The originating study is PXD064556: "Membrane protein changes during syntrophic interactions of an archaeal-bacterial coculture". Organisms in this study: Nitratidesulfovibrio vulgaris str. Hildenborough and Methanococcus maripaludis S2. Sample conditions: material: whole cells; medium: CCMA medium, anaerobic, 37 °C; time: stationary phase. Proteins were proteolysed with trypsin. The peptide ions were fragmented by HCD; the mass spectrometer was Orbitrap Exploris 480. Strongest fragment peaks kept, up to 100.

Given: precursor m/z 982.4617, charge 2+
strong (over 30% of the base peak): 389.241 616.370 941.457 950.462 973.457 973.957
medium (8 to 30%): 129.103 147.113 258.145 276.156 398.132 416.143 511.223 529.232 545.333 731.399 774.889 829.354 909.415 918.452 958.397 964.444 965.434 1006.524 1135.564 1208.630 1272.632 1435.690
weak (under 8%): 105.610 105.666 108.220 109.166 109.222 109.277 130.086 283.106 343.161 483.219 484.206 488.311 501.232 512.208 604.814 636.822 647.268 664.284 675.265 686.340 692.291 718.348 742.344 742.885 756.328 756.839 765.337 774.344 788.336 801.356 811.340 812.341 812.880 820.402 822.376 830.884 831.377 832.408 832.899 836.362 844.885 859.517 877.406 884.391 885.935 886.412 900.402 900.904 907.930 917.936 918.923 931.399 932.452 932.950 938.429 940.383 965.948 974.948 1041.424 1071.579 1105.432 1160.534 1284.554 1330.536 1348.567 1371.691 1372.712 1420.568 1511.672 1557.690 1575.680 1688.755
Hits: {"EGNDLYHEM(ox)KDAGVLEK": "99%"}
Error: +4.9 ppm
Explained intensity: 74%
Cleavages seen: 15 of 16
Residues the ladder does not order: G2-N3
Peak annotations: 129.103 [y1-H2O]; 130.086 [y1-NH3]; 147.113 [y1]; 258.145 [y2-H2O]; 276.156 [y2]; 283.106 [b3-H2O]; 343.161 [internal NDL]; 389.241 [y3]; 398.132 [b4-H2O]; 416.143 [b4]; 488.311 [y4]; 501.232 [a5]; 511.223 [b5-H2O]; 512.208 [b5-NH3]; 529.232 [b5]; 545.333 [y5]; 616.370 [y6]; 636.822 [y11^2]; 675.265 [b6-NH3]; 692.291 [b6]; 718.348 [y12^2]; 731.399 [y7]; 774.889 [y13^2]; 788.336 [b14^2]; 801.356 [a7]; 811.340 [b7-H2O]; 812.341 [b7-H2O M+1]; 829.354 [b7]; 832.408 [y14^2]; 836.362 [b15-NH3^2]; 844.885 [b15^2]; 885.935 [y16-CH4SO^2]; 900.402 [b16-H2O^2]; 900.904 [b16-NH3^2]; 909.415 [b16^2]; 917.936 [y16^2]; 940.383 [b8-H2O]; 950.462 [precursor-CH4SO^2]; 958.397 [b8]; 973.457 [precursor-H2O^2]; 973.957 [precursor-NH3^2]; 1006.524 [y9]; 1071.579 [y10-CH4SO]; 1105.432 [b9]; 1135.564 [y10]; 1208.630 [y11-CH4SO]; 1272.632 [y11]; 1284.554 [b11-CH4SO]; 1330.536 [b11-H2O]; 1348.567 [b11]; 1371.691 [y12-CH4SO]; 1435.690 [y12]; 1557.690 [b14-H2O]; 1575.680 [b14]; 1688.755 [b15]